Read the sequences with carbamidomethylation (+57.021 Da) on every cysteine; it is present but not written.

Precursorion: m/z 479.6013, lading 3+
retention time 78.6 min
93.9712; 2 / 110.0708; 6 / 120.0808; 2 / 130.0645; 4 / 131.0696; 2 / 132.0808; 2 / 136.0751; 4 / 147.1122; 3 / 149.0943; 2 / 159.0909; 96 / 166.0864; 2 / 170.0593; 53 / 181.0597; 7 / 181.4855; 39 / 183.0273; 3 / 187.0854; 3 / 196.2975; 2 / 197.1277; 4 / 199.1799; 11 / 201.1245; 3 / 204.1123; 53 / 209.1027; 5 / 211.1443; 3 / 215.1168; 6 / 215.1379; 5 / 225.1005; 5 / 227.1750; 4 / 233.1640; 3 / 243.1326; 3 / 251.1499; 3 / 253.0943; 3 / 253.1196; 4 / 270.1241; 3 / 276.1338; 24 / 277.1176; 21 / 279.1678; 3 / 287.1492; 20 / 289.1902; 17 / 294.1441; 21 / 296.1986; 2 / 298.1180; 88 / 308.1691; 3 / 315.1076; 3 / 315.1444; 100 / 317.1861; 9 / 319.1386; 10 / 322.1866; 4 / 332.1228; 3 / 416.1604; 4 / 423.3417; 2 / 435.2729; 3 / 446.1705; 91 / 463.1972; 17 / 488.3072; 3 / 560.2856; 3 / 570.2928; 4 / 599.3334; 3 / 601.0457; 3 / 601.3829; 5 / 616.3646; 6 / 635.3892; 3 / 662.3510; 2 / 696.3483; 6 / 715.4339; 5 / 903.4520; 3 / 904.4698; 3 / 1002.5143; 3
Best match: LLAHVTLELQHY
Posterior probability: 90%
Modified residues: none | Formula: C67H105N17O18 | Calculated mass: 1435.7823 Da | Intensity explained: 7% | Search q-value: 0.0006 | Protein: Methionine--tRNA ligase, cytoplasmic (MARS1, P56192) | Protein positions: 681-692 | Protein's organism: Homo sapiens | Measured neutral mass: 1435.782 Da | Specificity: one end was not made by the enzyme
Marked peaks: 110.07 H immonium, 136.08 Y immonium, 199.18 a_2, 227.18 b_2, 319.14 y_2, 435.27 b_4, 560.29 y_4, 570.29 y_9²⁺, 635.39 b_6, 662.35 y_11²⁺, 903.45 y_7, 1002.51 y_8

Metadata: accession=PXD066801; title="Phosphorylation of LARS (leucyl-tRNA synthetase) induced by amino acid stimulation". The origin of the sample is Homo sapiens. Sample conditions: strain: HEK293T; material: cells; genotype: overexpression of FLAG-tagged LARS; extract: anti-FLAG affinity purification, in-gel digest of LARS band. Proteins were digested with trypsin. The peptides were measured on Orbitrap Eclipse.